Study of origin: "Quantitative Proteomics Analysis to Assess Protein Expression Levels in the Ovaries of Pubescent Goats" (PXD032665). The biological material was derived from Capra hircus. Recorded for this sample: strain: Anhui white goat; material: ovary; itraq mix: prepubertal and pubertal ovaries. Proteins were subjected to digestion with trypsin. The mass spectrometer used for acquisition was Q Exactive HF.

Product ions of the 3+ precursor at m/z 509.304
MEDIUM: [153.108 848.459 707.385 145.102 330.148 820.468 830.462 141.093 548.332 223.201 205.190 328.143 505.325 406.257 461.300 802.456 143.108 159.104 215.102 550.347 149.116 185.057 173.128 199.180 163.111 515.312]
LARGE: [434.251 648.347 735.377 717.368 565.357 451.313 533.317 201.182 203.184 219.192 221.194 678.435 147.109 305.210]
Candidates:
1. (+304.21)-EVDSLLNK(+304.21) [very strong, 99%]
Mods: an iTRAQ 8-plex tag on the N-terminus and an iTRAQ 8-plex tag on K8 | Calculated monoisotopic mass: 1524.8973 Da | Matched intensity: 66% | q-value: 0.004 | Protein match: Spermine synthase (SMS, A0A452DU00) | Taxon: Capra hircus | Precursor neutral mass: 1524.890 Da | Order not shown by the fragments: none
Fragment assignments:
451.313 y1
565.357 y2
678.435 y3
434.251 b1
533.317 b2
648.347 b3
735.377 b4
848.459 b5
548.332 y2-NH3
515.312 b2-H2O
717.368 b4-H2O
406.257 a1
505.325 a2
707.385 a4
820.468 a5
215.102 internal-VD
305.210 whole tag